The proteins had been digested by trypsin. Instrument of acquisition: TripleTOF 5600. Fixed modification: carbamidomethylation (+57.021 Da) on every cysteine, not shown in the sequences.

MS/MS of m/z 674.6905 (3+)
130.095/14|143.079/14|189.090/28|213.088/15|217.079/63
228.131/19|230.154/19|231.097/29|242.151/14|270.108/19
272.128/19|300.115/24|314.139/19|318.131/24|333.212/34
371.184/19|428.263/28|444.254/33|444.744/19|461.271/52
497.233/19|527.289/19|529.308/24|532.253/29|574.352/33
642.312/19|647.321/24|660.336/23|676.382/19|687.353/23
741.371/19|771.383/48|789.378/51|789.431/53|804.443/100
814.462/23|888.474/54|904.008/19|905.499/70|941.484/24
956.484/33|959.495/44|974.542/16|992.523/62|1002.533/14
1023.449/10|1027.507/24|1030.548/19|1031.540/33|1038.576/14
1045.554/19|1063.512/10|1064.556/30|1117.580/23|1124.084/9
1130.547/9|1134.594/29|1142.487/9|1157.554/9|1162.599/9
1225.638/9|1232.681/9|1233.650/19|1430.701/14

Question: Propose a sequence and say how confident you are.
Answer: SETLTKEVAASTETLQVSK (99%)

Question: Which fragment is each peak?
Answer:
m/z 143.079: internal-AA
m/z 189.090: a2+
m/z 213.088: internal-ET-H2O
m/z 217.079: b2+
m/z 231.097: internal-ET
m/z 242.151: internal-LQ
m/z 300.115: b3-H2O+
m/z 318.131: b3+
m/z 333.212: y3+
m/z 444.254: y4-NH3+
m/z 444.744: b8++
m/z 461.271: y4+
m/z 532.253: b5+
m/z 574.352: y5+
m/z 771.383: b7-H2O+
m/z 804.443: y7+
m/z 888.474: b8+
m/z 905.499: y8+
m/z 941.484: b9-H2O+
m/z 959.495: b9+
m/z 992.523: y9+
m/z 1030.548: b10+
m/z 1045.554: y10-H2O+
m/z 1117.580: b11+
m/z 1134.594: y11+
m/z 1233.650: y12+
m/z 1430.701: b14-H2O+

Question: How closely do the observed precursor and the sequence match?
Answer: theoretical_mz=674.6916; error=-1.6 ppm.

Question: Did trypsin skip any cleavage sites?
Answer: Yes, 1; the enzyme did not cut after K6.